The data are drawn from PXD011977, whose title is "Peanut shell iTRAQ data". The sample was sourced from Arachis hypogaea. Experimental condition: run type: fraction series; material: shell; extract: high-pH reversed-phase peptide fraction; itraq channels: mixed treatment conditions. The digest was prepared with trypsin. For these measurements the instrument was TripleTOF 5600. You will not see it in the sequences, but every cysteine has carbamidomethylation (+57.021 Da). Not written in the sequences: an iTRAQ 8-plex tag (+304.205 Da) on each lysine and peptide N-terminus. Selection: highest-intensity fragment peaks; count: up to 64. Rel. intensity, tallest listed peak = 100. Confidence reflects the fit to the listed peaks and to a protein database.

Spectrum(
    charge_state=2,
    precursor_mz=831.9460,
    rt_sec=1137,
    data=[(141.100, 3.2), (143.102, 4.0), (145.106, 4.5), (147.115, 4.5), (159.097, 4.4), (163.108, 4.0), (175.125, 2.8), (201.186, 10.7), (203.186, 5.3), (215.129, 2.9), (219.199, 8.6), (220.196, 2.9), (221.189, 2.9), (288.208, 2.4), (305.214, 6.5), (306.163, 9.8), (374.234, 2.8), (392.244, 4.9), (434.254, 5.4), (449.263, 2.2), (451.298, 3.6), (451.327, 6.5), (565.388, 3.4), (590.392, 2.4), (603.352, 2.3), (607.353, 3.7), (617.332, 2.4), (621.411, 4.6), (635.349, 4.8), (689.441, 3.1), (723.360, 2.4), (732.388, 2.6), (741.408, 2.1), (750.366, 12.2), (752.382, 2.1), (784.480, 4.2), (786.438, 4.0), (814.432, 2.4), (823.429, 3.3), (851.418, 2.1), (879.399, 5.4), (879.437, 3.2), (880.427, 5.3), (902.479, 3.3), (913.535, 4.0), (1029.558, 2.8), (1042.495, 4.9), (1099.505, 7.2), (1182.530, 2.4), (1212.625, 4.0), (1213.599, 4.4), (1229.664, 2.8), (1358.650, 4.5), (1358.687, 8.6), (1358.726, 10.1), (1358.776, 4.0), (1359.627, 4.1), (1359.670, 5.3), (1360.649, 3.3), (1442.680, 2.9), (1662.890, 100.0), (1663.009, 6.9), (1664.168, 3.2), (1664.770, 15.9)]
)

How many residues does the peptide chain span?
The peptide has 9 residues.

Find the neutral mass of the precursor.
Neutral mass = 2 × (m/z − 1.00728) = 1661.877 Da.

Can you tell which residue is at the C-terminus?
K, that is, lysine.

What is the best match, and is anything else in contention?
#1 SGWDEYGIK 99%

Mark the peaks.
[(451.327, "y1"), (784.480, "y4"), (913.535, "y5"), (392.244, "b1"), (449.263, "b2"), (635.349, "b3"), (750.366, "b4"), (879.399, "b5"), (1042.495, "b6"), (1099.505, "b7"), (617.332, "b3-H2O"), (607.353, "a3"), (851.418, "a5"), (823.429, "precursor-NH3(2+)"), (1662.890, "precursor"), (305.214, "whole tag")]